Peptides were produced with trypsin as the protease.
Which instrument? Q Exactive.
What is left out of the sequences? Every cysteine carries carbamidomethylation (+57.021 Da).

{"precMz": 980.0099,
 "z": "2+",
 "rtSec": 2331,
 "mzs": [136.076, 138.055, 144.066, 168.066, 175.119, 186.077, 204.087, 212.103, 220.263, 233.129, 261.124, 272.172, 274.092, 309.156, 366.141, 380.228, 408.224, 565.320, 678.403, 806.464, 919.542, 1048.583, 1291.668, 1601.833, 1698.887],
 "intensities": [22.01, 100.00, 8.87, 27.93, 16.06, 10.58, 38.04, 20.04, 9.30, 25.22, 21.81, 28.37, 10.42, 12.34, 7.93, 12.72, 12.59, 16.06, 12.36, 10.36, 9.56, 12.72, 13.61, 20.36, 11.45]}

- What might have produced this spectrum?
  PYPPNVNEEIQIGHVPR
Reliability: 0.99
Other possibilities: none found

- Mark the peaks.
  136.08: imm. Y, 175.12: y1+, 212.10: int(PN), 233.13: a2+, 261.12: b2+, 272.17: y2+, 309.16: int(PPN), 408.22: int(PPNV), 565.32: y5+, 678.40: y6+, 806.46: y7+, 919.54: y8+, 1048.58: y9+, 1291.67: y11+, 1601.83: y14+, 1698.89: y15+

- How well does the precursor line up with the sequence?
  The computed m/z is 980.0078; the error is therefore +2.2 ppm.

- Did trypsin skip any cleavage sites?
  None.